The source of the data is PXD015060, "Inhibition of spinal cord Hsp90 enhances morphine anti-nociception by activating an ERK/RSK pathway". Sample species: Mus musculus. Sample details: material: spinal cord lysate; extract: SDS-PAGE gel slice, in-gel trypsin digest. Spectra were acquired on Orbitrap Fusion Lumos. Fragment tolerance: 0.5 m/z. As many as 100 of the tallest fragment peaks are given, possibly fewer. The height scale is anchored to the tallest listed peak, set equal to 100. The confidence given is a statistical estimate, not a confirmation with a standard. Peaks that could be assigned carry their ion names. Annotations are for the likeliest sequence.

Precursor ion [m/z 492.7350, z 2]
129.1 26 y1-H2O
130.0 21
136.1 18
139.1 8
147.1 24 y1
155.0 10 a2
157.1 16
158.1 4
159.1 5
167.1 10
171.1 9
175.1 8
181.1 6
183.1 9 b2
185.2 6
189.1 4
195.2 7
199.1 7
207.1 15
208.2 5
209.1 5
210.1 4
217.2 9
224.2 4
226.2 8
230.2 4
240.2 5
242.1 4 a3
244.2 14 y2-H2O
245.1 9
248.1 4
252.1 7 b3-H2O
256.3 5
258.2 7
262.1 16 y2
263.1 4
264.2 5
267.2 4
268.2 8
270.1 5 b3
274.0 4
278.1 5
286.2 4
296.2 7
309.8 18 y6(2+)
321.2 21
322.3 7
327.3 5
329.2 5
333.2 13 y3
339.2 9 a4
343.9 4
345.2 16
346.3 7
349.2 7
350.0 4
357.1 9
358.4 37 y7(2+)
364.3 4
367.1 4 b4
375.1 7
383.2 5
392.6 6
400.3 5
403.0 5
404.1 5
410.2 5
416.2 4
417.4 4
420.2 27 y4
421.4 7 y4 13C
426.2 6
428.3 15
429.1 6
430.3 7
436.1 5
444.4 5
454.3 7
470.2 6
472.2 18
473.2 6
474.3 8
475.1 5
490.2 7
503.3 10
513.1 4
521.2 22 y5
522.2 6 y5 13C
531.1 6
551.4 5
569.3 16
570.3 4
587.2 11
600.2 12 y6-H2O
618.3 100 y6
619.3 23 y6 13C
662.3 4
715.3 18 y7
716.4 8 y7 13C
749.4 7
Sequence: [Dehydrated]-EASPPTSADK, very high, 99%
Modifications: dehydration on the N-terminus; Chemical formula: C41H65N11O17; Calculated monoisotopic mass: 983.4560 Da; Mass error: -0.6 ppm; Share of listed intensity explained: 43%; Backbone bonds with an ion: 8 of 9; Source protein: Microtubule-associated protein 2 (Map2, P20357); Position in protein: 936-945; Taxon: Mus musculus; Measured neutral mass: 983.455 Da